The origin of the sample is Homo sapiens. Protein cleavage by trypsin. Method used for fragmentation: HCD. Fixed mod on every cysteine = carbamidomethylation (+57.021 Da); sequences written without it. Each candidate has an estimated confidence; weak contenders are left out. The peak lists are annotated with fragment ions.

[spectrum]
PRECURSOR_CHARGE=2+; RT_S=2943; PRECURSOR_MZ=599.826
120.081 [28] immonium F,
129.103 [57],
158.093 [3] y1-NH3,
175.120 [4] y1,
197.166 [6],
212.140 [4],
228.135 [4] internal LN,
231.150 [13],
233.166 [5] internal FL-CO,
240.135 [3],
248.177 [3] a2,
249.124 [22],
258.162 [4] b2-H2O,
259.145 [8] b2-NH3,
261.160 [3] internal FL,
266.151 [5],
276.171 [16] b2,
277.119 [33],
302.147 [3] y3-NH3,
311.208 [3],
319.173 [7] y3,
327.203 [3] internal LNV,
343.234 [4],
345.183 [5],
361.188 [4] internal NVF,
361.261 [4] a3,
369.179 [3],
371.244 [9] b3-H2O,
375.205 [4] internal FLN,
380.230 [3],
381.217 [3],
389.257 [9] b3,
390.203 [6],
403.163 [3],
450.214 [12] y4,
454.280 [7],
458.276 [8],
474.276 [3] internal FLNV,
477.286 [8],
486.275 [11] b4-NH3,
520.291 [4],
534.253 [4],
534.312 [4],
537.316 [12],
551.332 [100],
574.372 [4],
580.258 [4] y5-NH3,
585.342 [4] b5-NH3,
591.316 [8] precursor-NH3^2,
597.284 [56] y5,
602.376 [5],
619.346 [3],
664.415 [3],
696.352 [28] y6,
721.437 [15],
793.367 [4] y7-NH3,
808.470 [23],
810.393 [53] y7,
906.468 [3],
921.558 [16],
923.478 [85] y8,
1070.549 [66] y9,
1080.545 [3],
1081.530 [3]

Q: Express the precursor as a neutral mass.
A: 1197.637 Da. Working: subtract the proton mass 1.00728 from the m/z, then multiply by 2.

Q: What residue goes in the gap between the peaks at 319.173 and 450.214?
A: Gap: 131.041 | Match: methionine (M) | Residue mass: 131.040

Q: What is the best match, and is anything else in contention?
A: KFLNVFMSGR - high, 99%

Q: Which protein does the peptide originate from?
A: C-Jun-amino-terminal kinase-interacting protein 1 (MAPK8IP1, Q9UQF2), residues 459 to 468.